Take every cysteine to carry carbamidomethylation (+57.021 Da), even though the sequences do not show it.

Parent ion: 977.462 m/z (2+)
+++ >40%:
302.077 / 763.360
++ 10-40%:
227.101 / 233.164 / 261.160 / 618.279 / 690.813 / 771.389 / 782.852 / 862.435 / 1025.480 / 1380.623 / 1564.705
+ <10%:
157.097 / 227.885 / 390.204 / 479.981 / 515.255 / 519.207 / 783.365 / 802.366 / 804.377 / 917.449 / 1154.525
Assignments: 763.360 = y7, 862.435 = y8 +V, 1025.480 = y9 +Y, 1154.525 = y10 +E, 1380.623 = y12 +PE, 690.813 = y12++, 1564.705 = y14 +PS, 782.852 = y14++, 261.160 = b2 +FL, 390.204 = b3 +E, 233.164 = a2, 227.101 = int. EP, 519.207 = int. PEEY, 618.279 = int. PEEYV
Call: FLEPSPEEYVPETSSSR
Estimated probability: 0.90
Elemental formula: C86H128N20O32
Explained intensity: 74%
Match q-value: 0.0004
Precursor neutral mass: 1952.909 Da

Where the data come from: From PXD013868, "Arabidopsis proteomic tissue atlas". The sample under study is from Arabidopsis thaliana. Recorded for this sample: strain: Columbia-0; genotype: wild type. Protein cleavage by trypsin. MS/MS on Q Exactive HF, fragmentation by HCD.